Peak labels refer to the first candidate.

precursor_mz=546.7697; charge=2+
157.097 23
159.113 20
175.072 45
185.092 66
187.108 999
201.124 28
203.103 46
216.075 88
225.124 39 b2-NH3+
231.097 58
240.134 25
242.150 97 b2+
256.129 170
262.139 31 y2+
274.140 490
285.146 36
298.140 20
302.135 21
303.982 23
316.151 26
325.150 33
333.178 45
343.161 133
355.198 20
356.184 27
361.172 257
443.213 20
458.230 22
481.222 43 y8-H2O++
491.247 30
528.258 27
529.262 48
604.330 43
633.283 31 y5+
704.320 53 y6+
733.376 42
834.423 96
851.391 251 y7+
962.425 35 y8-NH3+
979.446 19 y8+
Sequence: IQFANQEDK
Assignment confidence: 0.99
Alternatives: n/a
Mods: none
Molecular formula: C47H73N13O17
Precursor mass error: +0.1 ppm
Cleavages seen: 5 of 8
From protein: S-adenosylhomocysteine hydrolase-like protein 1 isoform 1 (ahcyl1, A0A8N1TYR5)
Position in protein: 64-72
Precursor neutral mass: 1091.525 Da
Order taken from the database: N5-E7, D8-K9

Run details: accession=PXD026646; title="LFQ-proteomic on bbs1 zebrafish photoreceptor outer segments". The biological source of the sample is Danio rerio. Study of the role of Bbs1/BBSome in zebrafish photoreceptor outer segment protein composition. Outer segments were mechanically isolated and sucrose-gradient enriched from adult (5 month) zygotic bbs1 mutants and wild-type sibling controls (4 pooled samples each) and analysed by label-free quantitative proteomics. Digestion: trypsin. MS instrument: Q Exactive HF | fragmentation: HCD.